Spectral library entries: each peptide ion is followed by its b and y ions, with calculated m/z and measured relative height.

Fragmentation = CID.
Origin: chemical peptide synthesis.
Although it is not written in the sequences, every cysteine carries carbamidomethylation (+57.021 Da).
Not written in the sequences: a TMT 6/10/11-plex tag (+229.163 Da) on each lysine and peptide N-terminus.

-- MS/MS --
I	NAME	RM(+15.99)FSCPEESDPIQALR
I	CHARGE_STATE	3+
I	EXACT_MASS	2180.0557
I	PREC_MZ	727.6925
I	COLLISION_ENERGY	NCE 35
# mass | norm. int. | ion
697.44 | 1000 | y6
742.82 | 591 | b10++
899.49 | 136 | y8
577.27 | 91 | b7++
627.82 | 91 | y11++
641.79 | 91 | b8++
1028.54 | 91 | y9
464.22 | 45 | b5++
685.31 | 45 | b9++
947.44 | 45 | b14++
1254.63 | 45 | y11

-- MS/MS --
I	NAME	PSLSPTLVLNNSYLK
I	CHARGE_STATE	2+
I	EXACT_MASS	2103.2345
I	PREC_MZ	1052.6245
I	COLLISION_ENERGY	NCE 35
# mass | norm. int. | ion
1490.88 | 1000 | y11
614.37 | 730 | b4
1080.63 | 590 | y7
1577.91 | 480 | y12
1024.62 | 450 | b8
527.34 | 400 | b3
925.56 | 400 | b7
967.54 | 380 | y6
1179.69 | 350 | y8
1137.71 | 280 | b9
414.26 | 270 | b2
376.28 | 220 | y1
853.50 | 220 | y5
489.36 | 190 | y2
812.47 | 190 | b6
1728.97 | 190 | b14
739.46 | 180 | y4
1251.75 | 160 | b10
652.42 | 150 | y3
1292.78 | 140 | y9
1365.79 | 120 | b11
1615.89 | 110 | b13
1452.83 | 90 | b12
1690.99 | 80 | y13
1393.83 | 60 | y10
1778.03 | 40 | y14
711.42 | 10 | b5

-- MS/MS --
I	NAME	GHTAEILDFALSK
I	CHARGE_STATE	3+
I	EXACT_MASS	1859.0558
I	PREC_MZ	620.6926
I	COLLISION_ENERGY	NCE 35
# mass | norm. int. | ion
376.28 | 1000 | y1
463.31 | 839 | y2
642.84 | 629 | b10++
742.90 | 581 | b12++
607.32 | 403 | b9++
576.39 | 387 | y3
533.79 | 161 | b8++
647.43 | 129 | y4
476.28 | 113 | b7++
419.73 | 48 | b6++
794.50 | 32 | y5
909.52 | 32 | y6
363.19 | 16 | b5++

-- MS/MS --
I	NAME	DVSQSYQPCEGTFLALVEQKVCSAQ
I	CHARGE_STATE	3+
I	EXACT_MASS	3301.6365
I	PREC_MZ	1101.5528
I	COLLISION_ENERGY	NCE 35
# mass | norm. int. | ion
1419.74 | 1000 | b21++
1370.21 | 724 | b20++
1037.51 | 511 | b7
1499.76 | 425 | b22++
921.50 | 298 | y6
1543.27 | 170 | b23++
1178.60 | 128 | y8
1578.79 | 128 | b24++
564.24 | 85 | y5
909.45 | 85 | b6
1049.56 | 85 | y7
465.18 | 64 | y4
1134.56 | 64 | b8
659.36 | 43 | b4
1005.03 | 43 | y16++
1133.57 | 43 | y18++
1277.67 | 43 | y9
1423.64 | 43 | b10
1085.05 | 21 | y17++
1279.14 | 21 | y20++
1581.71 | 21 | b12

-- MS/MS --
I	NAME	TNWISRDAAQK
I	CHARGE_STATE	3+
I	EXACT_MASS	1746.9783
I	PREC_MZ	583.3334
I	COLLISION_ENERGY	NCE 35
# mass | norm. int. | ion
551.80 | 1000 | b7++
502.79 | 442 | y7++
504.33 | 423 | y2
646.41 | 423 | y4
744.42 | 404 | b4
631.34 | 327 | b3
376.28 | 289 | y1
761.44 | 289 | y5
709.39 | 269 | y10++
686.86 | 250 | b10++
494.28 | 212 | b6++
575.37 | 192 | y3
622.83 | 135 | b9++
652.37 | 135 | y9++
559.33 | 115 | y8++
831.46 | 96 | b5
331.22 | 77 | b1
445.26 | 77 | b2
987.56 | 58 | b6
459.27 | 38 | y6++
1102.58 | 38 | b7
252.67 | 19 | y2++
288.19 | 19 | y3++
587.31 | 19 | b8++

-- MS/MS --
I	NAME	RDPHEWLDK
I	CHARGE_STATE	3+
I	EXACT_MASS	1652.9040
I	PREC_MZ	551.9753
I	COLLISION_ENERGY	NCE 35
# mass | norm. int. | ion
501.30 | 1000 | b2
577.31 | 780 | y7++
639.83 | 420 | b8++
376.28 | 380 | y1
790.47 | 360 | y4
491.30 | 290 | y2
432.73 | 280 | b5++
604.39 | 240 | y3
919.51 | 200 | y5
528.79 | 190 | y6++
368.21 | 160 | b4++
525.77 | 150 | b6++
251.15 | 110 | b2++
582.31 | 100 | b7++
735.41 | 50 | b4
1153.62 | 50 | y7
386.27 | 40 | b1
864.45 | 20 | b5
188.64 | 10 | y1++
193.64 | 10 | b1++

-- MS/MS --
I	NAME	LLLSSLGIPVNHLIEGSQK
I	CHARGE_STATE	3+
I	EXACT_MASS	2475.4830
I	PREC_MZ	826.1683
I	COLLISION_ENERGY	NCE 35
# mass | norm. int. | ion
1026.68 | 1000 | b8
890.51 | 971 | y6
777.43 | 771 | y5
648.39 | 743 | y4
794.00 | 686 | b13++
850.54 | 628 | b14++
915.06 | 543 | b15++
913.59 | 486 | b7
1003.60 | 428 | y7
1067.63 | 343 | y18++
376.28 | 257 | y1
856.57 | 257 | b6
810.97 | 200 | y13++
943.57 | 200 | b16++
343.25 | 171 | b1
456.34 | 171 | b2
591.37 | 171 | y3
1450.82 | 143 | y11
504.33 | 114 | y2
627.85 | 114 | y9++
743.49 | 114 | b5
782.46 | 114 | y12++
954.54 | 114 | y16++
1051.11 | 114 | b18++
1140.66 | 114 | y8
1222.80 | 114 | b10
1336.84 | 114 | b11
569.42 | 86 | b3
570.83 | 86 | y8++
656.45 | 86 | b4
987.09 | 86 | b17++
1011.08 | 86 | y17++
1123.73 | 86 | b9
867.51 | 57 | y14++
911.03 | 57 | y15++
1254.70 | 57 | y9
1353.77 | 29 | y10

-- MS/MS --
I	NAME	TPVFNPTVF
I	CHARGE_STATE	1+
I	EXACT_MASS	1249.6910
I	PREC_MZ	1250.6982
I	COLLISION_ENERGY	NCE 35
# mass | norm. int. | ion
1085.62 | 1000 | b8
788.45 | 800 | b5
986.55 | 290 | b7
674.41 | 230 | b4
920.49 | 160 | y8
527.34 | 120 | b3
885.50 | 60 | b6
463.26 | 20 | y4

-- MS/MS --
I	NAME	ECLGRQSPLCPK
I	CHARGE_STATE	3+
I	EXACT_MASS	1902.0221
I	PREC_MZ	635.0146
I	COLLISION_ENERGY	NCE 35
# mass | norm. int. | ion
473.33 | 1000 | y2
715.86 | 377 | b10++
376.28 | 358 | y1
423.23 | 340 | b5++
843.50 | 321 | y5
530.77 | 226 | b7++
519.24 | 170 | b2
359.21 | 132 | b1
487.26 | 113 | b6++
317.18 | 94 | y3++
422.25 | 94 | y5++
689.35 | 94 | b4
930.53 | 94 | y6
607.85 | 76 | y8++
746.44 | 76 | y4
845.45 | 76 | b5
579.30 | 57 | b8++
764.38 | 57 | b11++
1060.54 | 57 | b7
237.17 | 38 | y2++
465.77 | 38 | y6++
1058.59 | 38 | y7
188.64 | 19 | y1++